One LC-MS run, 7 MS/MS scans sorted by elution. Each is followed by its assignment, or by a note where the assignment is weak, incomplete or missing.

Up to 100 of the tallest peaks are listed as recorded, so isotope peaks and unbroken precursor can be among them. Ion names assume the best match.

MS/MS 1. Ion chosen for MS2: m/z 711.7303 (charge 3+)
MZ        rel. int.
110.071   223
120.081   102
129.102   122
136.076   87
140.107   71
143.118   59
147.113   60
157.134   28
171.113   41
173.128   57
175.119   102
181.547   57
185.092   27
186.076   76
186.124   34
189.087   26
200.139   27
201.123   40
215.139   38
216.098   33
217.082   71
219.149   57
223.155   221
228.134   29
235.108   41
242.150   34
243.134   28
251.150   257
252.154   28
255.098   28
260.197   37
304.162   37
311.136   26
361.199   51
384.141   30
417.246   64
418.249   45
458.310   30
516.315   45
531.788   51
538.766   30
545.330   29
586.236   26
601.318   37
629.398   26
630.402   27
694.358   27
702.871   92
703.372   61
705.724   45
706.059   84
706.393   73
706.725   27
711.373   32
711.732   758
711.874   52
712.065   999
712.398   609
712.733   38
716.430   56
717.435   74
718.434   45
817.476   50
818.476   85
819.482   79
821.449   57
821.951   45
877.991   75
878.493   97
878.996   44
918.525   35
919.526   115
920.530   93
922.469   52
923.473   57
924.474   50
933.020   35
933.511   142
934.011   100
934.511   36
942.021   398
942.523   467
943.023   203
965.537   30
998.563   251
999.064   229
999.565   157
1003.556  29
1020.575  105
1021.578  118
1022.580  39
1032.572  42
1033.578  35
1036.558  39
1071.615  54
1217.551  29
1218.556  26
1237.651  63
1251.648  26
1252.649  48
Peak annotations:
712.07  precursor³⁺ M+1
711.73  precursor³⁺
712.40  precursor³⁺ M+2
942.52  y16²⁺ M+1
942.02  y16²⁺
251.15  b2
998.56  y17²⁺
999.06  y17²⁺ M+1
110.07  imm. H
223.16  a2
943.02  y16²⁺ M+2
999.57  y17²⁺ M+2
933.51  y16-NH3²⁺
175.12  y1
934.01  y16-NH3²⁺ M+1
878.49  y15²⁺ M+1
706.06  precursor-NH3³⁺
877.99  y15²⁺
706.39  precursor-NH3³⁺ M+1
821.45  y14²⁺
1071.62  y9
361.20  b3-H2O
531.79  b9²⁺
705.72  precursor-H2O³⁺
821.95  y14²⁺ M+1
879.00  y15²⁺ M+2
712.73  precursor³⁺ M+3
934.51  y16-NH3²⁺ M+2
933.02  y16-H2O²⁺
458.31  y4
252.15  b2 M+1
706.73  precursor-NH3³⁺ M+2
Call: HLQLAIRN[Deamidated]DEELNKLLGR (confidence 90%)
Intensity explained: 64%

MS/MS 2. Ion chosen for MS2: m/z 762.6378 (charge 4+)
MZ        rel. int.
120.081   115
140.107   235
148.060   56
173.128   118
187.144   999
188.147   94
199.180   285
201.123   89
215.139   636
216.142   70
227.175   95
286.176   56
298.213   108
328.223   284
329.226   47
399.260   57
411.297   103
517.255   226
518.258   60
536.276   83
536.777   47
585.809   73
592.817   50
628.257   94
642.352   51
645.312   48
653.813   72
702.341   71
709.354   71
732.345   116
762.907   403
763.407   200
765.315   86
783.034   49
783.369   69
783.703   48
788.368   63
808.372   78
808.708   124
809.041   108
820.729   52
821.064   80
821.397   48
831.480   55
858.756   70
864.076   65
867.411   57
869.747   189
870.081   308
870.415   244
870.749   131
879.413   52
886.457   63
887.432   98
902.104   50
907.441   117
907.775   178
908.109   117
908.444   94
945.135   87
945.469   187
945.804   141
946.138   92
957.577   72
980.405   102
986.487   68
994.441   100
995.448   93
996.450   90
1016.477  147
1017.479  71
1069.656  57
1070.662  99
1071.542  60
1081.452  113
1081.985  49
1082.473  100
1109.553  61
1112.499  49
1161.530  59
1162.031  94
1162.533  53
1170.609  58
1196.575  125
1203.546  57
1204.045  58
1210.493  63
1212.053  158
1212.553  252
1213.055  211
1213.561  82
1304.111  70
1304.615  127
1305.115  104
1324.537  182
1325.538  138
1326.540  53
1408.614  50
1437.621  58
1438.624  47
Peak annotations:
187.14  a2
215.14  b2
870.08  y22³⁺ M+1
199.18  int(LL-CO)
328.22  b3
1212.55  y21²⁺ M+1
870.42  y22³⁺ M+2
1213.06  y21²⁺ M+2
869.75  y22³⁺
945.47  y24³⁺ M+1
1324.54  y11
907.78  y23³⁺ M+1
1212.05  y21²⁺
945.80  y24³⁺ M+2
1325.54  y11 M+1
870.75  y22³⁺ M+3
1304.62  y22²⁺ M+1
808.71  y21³⁺ M+1
173.13  int(TV-CO)
908.11  y23³⁺ M+2
907.44  y23³⁺
1081.45  y9
298.21  int(IK[Propionyl])
809.04  y21³⁺ M+2
1305.12  y22²⁺ M+2
411.30  int(LIK[Propionyl])
980.41  y8
227.18  int(LL)
628.26  y5
1162.03  y20²⁺ M+1
188.15  a2 M+1
908.44  y23³⁺ M+3
946.14  y24³⁺ M+3
201.12  int(TV)
945.14  y24³⁺
765.32  y6
1213.56  y21²⁺ M+3
808.37  y21³⁺
1304.11  y22²⁺
216.14  b2 M+1
1210.49  y10
1161.53  y20²⁺
1437.62  y12
399.26  int(IK[Propionyl]T)
148.06  y1
286.18  int(K[Propionyl]T)
1162.53  y20²⁺ M+2
1326.54  y11 M+2
329.23  b3 M+1
1438.62  y12 M+1
Call: TLLIK[Propionyl]TVETRDGQVINETSQHHDDLE (confidence 90%)
Intensity explained: 63%

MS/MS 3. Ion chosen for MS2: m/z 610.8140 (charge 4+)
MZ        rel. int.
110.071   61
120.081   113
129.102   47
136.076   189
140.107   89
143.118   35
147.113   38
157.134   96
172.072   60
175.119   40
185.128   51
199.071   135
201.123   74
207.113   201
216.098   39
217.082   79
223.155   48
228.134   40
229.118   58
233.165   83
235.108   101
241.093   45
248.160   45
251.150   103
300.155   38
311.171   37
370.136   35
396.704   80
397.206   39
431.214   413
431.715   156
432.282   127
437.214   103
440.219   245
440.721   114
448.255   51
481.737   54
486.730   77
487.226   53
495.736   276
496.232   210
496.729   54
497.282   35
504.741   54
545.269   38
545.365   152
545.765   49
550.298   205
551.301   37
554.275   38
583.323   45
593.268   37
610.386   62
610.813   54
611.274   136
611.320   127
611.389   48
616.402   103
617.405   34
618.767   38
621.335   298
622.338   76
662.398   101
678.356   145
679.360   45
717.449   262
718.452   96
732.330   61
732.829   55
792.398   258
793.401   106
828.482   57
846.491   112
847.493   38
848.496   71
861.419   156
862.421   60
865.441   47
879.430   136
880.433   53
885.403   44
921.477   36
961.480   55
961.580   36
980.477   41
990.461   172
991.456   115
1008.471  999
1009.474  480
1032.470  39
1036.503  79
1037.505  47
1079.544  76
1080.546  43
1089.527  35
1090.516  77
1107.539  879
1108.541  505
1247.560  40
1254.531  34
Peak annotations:
717.45  y6
207.11  a2
136.08  imm. Y
545.37  y4
432.28  y3
120.08  imm. F
846.49  y7
616.40  y5
235.11  b2
718.45  y6 M+1
732.33  b13-H2O²⁺
828.48  y7-H2O
732.83  b13-H2O²⁺ M+1
610.81  precursor⁴⁺
129.10  y1-H2O
248.16  y2
618.77  b11-H2O²⁺
847.49  y7 M+1
147.11  y1
617.41  y5 M+1
1254.53  b11
Call: AYTNFDAERDALNIETAIK[Propionyl]TK (confidence 90%)
Intensity explained: 17%

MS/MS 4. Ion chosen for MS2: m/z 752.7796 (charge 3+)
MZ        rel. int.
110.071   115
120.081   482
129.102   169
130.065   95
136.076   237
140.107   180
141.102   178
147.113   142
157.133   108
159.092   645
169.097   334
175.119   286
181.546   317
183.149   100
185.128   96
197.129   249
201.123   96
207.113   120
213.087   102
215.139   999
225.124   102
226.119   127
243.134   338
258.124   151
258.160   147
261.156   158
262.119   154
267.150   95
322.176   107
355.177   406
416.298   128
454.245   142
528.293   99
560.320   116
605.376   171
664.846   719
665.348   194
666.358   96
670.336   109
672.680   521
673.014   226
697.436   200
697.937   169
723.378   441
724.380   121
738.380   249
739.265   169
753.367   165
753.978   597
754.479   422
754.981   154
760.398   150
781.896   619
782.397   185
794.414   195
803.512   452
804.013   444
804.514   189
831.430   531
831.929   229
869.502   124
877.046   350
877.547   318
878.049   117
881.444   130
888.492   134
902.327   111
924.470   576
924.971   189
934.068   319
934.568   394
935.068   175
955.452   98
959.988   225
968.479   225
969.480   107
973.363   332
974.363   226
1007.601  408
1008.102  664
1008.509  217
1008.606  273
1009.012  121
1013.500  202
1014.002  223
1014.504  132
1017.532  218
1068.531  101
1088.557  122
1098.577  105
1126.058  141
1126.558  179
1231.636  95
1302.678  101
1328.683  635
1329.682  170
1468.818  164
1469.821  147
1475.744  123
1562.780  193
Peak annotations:
215.14  a2
1008.10  y16²⁺ M+1
120.08  imm. F
803.51  y13²⁺
804.01  y13²⁺ M+1
1007.60  y16²⁺
934.57  y15²⁺ M+1
877.05  y14²⁺
243.13  b2
934.07  y15²⁺
877.55  y14²⁺ M+1
175.12  y1
1008.61  y16²⁺ M+2
697.44  y11²⁺
804.51  y13²⁺ M+2
935.07  y15²⁺ M+2
605.38  y10²⁺
697.94  y11²⁺ M+1
416.30  y3
878.05  y14²⁺ M+2
225.12  b2-H2O
Call: EIFNFVLK[Propionyl]AIRPQIDLKR (confidence 90%)
Intensity explained: 29%

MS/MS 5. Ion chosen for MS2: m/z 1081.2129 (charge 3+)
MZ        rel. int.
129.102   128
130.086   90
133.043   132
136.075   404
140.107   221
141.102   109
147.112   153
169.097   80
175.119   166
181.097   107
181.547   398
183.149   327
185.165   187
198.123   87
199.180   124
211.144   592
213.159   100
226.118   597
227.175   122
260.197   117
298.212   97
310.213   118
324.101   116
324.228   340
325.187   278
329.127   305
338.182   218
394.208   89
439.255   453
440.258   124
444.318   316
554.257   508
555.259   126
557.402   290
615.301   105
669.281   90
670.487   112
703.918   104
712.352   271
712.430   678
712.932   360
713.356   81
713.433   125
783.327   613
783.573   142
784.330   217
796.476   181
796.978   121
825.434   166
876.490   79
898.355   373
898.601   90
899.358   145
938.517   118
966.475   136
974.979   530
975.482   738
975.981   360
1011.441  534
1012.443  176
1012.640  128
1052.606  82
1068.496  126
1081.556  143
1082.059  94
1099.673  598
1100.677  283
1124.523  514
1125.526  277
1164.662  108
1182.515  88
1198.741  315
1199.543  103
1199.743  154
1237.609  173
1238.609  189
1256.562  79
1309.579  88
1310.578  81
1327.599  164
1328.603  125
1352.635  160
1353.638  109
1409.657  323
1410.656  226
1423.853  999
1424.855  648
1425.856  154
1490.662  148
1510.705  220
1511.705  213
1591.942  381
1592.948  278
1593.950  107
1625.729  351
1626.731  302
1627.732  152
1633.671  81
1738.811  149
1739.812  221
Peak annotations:
1423.85  y12
712.43  y12²⁺
1424.86  y12 M+1
1099.67  y9
136.08  imm. Y
1591.94  y14
712.93  y12²⁺ M+1
444.32  y3
1198.74  y10
329.13  int(C[Carbamidomethyl]PA)
557.40  y4
1100.68  y9 M+1
325.19  int(PQV)
1592.95  y14 M+1
796.48  y14²⁺
1327.60  b15
1425.86  y12 M+2
1199.74  y10 M+1
147.11  y1
1490.66  b16
783.57  y6
133.04  imm. C(cam)
129.10  y1-H2O
1012.64  y8
1068.50  b12
1328.60  b15 M+1
713.43  y12²⁺ M+2
199.18  a2
227.18  b2
796.98  y14²⁺ M+1
260.20  y2
670.49  y5
1593.95  y14 M+2
703.92  y12-NH3²⁺
1199.54  b13
898.60  y7
130.09  y1-NH3
394.21  int(PAPQ)
1309.58  b15-H2O
1182.52  b13-NH3
1633.67  b17-NH3
1310.58  b15-H2O M+1
1256.56  b14
876.49  y15²⁺
Call: LLEGDGGPNTGGMGAYC[Carbamidomethyl]PAPQVSNDLLLK[Propionyl]IK (confidence 90%)
Intensity explained: 41%

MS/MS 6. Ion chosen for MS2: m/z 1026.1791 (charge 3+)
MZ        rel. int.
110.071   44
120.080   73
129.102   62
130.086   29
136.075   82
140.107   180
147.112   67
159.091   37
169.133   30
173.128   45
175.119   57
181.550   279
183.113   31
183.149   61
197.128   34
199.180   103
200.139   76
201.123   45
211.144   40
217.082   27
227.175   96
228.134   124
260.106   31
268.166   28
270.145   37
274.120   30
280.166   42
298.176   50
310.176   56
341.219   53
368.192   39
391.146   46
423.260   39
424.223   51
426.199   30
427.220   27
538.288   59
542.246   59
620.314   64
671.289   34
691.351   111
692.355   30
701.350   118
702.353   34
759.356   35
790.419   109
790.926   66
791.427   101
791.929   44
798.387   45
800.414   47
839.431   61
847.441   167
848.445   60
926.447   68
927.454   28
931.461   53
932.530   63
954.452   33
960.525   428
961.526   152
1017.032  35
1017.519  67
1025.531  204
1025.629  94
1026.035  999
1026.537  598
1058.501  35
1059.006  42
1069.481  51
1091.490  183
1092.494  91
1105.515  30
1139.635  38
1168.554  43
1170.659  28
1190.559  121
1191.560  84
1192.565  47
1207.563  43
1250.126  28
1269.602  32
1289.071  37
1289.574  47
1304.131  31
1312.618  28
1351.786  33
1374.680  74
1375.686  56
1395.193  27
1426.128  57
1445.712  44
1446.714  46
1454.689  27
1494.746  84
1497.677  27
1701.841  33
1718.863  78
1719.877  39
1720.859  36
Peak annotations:
960.53  b11
1091.49  y8
847.44  b10
961.53  b11 M+1
228.13  int(AVG)
1190.56  y9
701.35  y5
691.35  b8
790.42  b9
791.43  b9 M+1
1092.49  y8 M+1
1191.56  y9 M+1
136.08  imm. Y
1374.68  y10
147.11  y1
620.31  b7
932.53  a11
129.10  y1-H2O
848.45  b10 M+1
542.25  int(PLSED)
538.29  y4
1375.69  y10 M+1
310.18  y2
341.22  int(AVGI)
931.46  y7
424.22  b10²⁺
298.18  int(PLS)
800.41  y6
1192.57  y9 M+2
391.15  int(VC[Carbamidomethyl]M)
1446.71  y11 M+1
1445.71  y11
110.07  imm. H
280.17  int(PLS-H2O)
1059.01  y17²⁺ M+1
423.26  y3
368.19  int(PAGAA)
1058.50  y17²⁺
671.29  int(PLSEDE)
702.35  y5 M+1
1701.84  b18
692.36  b8 M+1
130.09  y1-NH3
1170.66  b13
268.17  int(GIP)
427.22  int(PLSE)
Call: HVSPAGAAVGIPLSEDEAK[Propionyl]VC[Carbamidomethyl]MVYDLYK picked at isotope +1 (confidence 90%)
Intensity explained: 43%

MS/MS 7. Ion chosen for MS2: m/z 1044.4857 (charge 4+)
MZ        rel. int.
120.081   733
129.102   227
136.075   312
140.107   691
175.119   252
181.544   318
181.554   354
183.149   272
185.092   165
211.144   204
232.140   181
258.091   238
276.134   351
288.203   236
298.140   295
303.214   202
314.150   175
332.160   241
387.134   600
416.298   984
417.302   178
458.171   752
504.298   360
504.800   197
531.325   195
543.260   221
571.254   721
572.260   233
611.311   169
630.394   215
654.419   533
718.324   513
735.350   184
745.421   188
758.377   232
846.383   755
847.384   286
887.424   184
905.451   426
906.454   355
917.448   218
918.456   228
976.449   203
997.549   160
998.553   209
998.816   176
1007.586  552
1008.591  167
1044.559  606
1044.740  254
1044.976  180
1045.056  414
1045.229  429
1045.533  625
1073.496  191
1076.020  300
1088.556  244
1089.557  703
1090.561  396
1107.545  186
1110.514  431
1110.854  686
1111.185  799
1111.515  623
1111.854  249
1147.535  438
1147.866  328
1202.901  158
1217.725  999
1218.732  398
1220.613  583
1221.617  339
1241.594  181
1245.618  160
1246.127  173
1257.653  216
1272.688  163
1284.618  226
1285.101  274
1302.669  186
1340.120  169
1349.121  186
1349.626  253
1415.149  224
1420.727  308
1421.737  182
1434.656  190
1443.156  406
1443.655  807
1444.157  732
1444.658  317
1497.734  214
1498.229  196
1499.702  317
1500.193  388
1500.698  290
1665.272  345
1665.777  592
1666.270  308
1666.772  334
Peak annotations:
416.30  y3
1443.66  y24²⁺ M+1
1111.19  y28³⁺ M+2
846.38  b7
458.17  b4
120.08  imm. F
1444.16  y24²⁺ M+2
571.25  b5
1110.85  y28³⁺ M+1
1111.52  y28³⁺ M+3
387.13  b3
1665.78  y28²⁺ M+1
718.32  b6
1110.51  y28³⁺
905.45  y7
1443.16  y24²⁺
1500.19  y25²⁺ M+1
906.45  y7 M+1
1665.27  y28²⁺
1666.77  y28²⁺ M+3
1444.66  y24²⁺ M+3
1499.70  y25²⁺
1666.27  y28²⁺ M+2
1076.02  y17²⁺
298.14  int(PEA)
1500.70  y25²⁺ M+2
847.38  b7 M+1
1349.63  y22²⁺ M+1
332.16  int(PSF)
258.09  b2
572.26  b5 M+1
129.10  y1-H2O
543.26  a5
630.39  y5
303.21  y2
531.33  y4
1434.66  y24-NH3²⁺
745.42  y6
1349.12  y22²⁺
417.30  y3 M+1
314.15  int(PSF-H2O)
611.31  y9²⁺
1340.12  y22-H2O²⁺
Call: C[Carbamidomethyl]PEALFQPSFLGMESC[Carbamidomethyl]GIHETTFNSIMK[Carbamidomethyl]C[Carbamidomethyl]DVDIRK (confidence 60%) / C[Carbamidomethyl]PEALFQPSFLGMESC[Carbamidomethyl]GIHETTFNSIM[Carbamidomethyl]KC[Carbamidomethyl]DVDIRK (confidence 10%)

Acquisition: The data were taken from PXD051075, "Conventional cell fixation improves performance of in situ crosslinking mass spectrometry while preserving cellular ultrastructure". The study covers Escherichia coli and Homo sapiens. Peptides were produced with trypsin as the protease. Instrument = Orbitrap Eclipse; fragmentation = HCD.